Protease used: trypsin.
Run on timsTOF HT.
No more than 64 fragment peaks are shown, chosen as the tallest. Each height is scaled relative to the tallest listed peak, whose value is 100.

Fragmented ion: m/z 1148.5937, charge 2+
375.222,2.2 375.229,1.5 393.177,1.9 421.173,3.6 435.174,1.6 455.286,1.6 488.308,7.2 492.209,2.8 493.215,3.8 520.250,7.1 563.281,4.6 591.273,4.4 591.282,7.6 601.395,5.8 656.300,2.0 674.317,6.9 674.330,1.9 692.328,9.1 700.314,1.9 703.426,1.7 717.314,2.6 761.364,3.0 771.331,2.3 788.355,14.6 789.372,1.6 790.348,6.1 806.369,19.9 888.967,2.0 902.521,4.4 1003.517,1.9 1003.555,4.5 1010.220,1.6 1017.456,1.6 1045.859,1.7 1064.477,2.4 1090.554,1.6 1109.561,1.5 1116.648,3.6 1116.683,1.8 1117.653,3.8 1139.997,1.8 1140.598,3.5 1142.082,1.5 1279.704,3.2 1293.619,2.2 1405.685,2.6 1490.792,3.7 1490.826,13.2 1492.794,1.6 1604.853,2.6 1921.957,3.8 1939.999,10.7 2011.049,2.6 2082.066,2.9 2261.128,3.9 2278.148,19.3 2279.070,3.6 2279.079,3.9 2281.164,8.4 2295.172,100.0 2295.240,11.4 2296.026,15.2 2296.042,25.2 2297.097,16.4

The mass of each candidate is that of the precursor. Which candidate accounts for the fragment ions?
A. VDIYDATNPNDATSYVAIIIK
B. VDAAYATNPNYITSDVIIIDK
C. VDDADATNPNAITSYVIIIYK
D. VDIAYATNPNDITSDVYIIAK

VDAAYATNPNYITSDVIIIDK, option B. How many b and y ions does each candidate match? 1 for A, 20 for B, 1 for C and 1 for D.

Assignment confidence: confident, 99%
Annotation: y3 = 375.22, int(DAAY) = 421.17, int(IIID) = 455.29, y4 = 488.31, b5 = 520.25, a6 = 563.28, b6 = 591.27, y5 = 601.40, b7-H2O = 674.32, b7 = 692.33, b8-H2O = 788.36, b8 = 806.37, y16²⁺ = 888.97, y8 = 902.52, y9 = 1003.56, b10 = 1017.46, y20-NH3²⁺ = 1090.55, y10 = 1116.65, y10 13C = 1117.65, y11 = 1279.70, b12 = 1293.62, y13 = 1490.83, y14 = 1604.85, b18 = 1921.96, y17 = 1940.00, y18 = 2011.05, y19 = 2082.07